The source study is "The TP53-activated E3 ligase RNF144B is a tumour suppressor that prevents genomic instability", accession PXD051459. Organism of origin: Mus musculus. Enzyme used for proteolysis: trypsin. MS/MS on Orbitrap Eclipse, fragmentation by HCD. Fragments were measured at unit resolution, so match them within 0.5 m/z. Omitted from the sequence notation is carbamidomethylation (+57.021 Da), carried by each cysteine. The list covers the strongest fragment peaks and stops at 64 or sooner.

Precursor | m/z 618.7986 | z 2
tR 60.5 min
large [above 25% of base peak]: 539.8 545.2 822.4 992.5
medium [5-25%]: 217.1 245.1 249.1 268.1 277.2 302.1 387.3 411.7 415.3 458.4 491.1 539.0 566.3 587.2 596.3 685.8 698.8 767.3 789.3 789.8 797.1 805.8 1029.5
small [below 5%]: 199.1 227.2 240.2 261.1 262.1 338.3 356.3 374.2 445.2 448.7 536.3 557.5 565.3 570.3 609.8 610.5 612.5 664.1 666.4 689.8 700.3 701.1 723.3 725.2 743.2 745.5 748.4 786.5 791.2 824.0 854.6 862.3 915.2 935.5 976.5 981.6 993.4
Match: FPGLPEEEYR
Confidence: high, 99%
PTMs: none | Chemical formula: C57H81N13O18 | Theoretical neutral mass: 1235.5823 Da | Mass error: +0.3 ppm | Bonds covered: 6 of 9 | Protein match: ATP-binding cassette sub-family F member 3 (Abcf3, Q8K268) | Protein positions: 582-591 | Taxon: Mus musculus
Marked peaks: a2+ 217.1, b2-H2O+ 227.2, b2+ 245.1, b3+ 302.1, y2+ 338.3, a4+ 387.3, y6++ 411.7, b4+ 415.3, y9++ 545.2, y4+ 596.3, y6+ 822.4, y7+ 935.5, y8+ 992.5, y8+ isotope 993.4